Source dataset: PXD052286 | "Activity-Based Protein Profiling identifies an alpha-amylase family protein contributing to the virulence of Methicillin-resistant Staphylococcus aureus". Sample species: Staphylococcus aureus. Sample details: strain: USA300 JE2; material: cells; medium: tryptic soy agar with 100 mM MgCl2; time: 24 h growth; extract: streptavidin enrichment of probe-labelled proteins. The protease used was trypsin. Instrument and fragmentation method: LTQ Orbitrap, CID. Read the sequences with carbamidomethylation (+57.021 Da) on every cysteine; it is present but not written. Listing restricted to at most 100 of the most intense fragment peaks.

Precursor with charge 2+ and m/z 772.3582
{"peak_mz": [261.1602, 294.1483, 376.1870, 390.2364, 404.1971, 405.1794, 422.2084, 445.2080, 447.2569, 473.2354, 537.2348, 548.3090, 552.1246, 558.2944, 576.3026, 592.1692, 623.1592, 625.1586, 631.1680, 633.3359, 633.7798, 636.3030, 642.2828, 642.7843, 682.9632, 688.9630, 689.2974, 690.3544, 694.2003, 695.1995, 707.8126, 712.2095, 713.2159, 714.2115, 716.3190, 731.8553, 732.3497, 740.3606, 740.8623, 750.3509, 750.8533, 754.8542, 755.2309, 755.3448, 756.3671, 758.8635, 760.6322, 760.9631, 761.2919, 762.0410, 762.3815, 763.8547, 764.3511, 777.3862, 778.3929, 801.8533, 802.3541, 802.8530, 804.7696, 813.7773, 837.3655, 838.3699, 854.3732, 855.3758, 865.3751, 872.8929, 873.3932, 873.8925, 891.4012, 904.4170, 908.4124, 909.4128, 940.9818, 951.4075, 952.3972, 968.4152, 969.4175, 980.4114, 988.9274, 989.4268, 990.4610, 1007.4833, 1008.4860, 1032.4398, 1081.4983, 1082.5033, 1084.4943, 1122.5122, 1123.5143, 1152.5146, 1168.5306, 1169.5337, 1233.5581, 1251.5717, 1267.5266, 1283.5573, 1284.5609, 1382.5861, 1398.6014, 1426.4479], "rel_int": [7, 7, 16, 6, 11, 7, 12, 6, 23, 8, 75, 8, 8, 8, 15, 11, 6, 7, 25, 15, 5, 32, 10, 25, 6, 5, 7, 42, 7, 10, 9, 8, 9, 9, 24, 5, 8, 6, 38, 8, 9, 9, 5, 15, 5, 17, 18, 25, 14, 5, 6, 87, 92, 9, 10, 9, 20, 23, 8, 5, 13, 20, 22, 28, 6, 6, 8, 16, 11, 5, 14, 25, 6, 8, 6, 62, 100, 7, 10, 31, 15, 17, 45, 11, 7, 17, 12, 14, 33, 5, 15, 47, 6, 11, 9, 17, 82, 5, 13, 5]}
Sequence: IFDSLNW(+31.99)VDQM(+15.99)K, 90%
PTMs: dioxidation on W7 and oxidation on M11
Precursor mass error: -0.4 ppm
Share of listed intensity explained: 24%
Bond coverage: 9 of 11
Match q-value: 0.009
Source protein: Pyruvate carboxylase (pycA, A0A0H3JRU9)
Protein's organism: Staphylococcus aureus
Stretches of unproven order: I1-F2, M11-K12
Ions assigned: {"b2": 261.1602, "y2": 294.1483, "b3": 376.1870, "y3-H2O": 404.1971, "y3-NH3": 405.1794, "y3": 422.2084, "b4-H2O": 445.2080, "y4-CH4SO": 473.2354, "y4": 537.2348, "a5": 548.3090, "b5-H2O": 558.2944, "b5": 576.3026, "y5": 636.3030, "y10++": 642.2828, "parent-CH4SO++": 740.3606, "y6": 854.3732, "y7-CH4SO": 904.4170, "b7": 908.4124, "y7": 968.4152, "b8-NH3": 990.4610, "b8": 1007.4833, "y8": 1081.4983, "b9": 1122.5122, "y9": 1168.5306, "y10": 1283.5573}